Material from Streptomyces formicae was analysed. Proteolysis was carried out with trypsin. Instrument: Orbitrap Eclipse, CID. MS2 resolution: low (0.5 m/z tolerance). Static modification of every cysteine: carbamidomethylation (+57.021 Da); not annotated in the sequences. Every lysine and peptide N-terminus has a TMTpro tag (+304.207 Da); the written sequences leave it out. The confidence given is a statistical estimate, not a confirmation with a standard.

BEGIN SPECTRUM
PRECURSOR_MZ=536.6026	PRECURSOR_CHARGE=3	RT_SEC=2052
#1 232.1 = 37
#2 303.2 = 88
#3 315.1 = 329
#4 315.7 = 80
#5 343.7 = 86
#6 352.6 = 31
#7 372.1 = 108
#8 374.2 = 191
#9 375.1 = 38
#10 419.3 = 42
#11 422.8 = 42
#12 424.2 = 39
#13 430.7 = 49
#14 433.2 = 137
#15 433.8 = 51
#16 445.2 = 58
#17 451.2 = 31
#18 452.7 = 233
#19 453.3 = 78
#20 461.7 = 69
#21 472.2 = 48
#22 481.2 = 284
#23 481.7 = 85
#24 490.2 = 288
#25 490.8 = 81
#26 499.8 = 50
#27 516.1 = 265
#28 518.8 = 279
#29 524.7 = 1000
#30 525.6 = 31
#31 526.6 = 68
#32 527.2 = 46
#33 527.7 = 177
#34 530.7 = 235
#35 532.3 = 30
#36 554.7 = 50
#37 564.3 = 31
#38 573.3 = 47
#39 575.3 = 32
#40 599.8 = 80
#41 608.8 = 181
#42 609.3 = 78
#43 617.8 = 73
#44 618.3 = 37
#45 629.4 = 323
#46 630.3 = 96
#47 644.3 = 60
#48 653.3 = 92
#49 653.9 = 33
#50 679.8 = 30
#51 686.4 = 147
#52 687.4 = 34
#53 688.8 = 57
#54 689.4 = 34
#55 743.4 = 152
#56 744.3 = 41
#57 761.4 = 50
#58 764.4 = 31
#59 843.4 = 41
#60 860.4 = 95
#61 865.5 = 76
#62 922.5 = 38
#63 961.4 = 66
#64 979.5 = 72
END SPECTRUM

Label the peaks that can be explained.
  232.1 y2
  303.2 y3
  315.1 y7^2
  343.7 y8^2
  372.1 y9^2
  374.2 y4
  375.1 y4+i
  422.8 y10^2
  433.2 b6^2
  445.2 y5
  451.2 y11^2
  452.7 b7-H2O^2
  461.7 b7^2
  481.2 b8-H2O^2
  490.2 b8^2
  530.7 prec-H2O^3
  532.3 y6
  564.3 a3
  617.8 b11^2
  629.4 y7
  630.3 y7+i
  653.3 b12^2
  686.4 y8
  687.4 y8+i
  688.8 b13^2
  743.4 y9
  744.3 y9+i
  764.4 b5
  865.5 b6
  922.5 b7
  961.4 b8-H2O
  979.5 b8

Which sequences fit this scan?
ATDDGTGGPSAAAGR
Probability: 0.99

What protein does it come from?
Peptidase M14 domain-containing protein (KY5_2482, A0A291Q6T9), residues 807 to 821.

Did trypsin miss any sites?
Count: 0.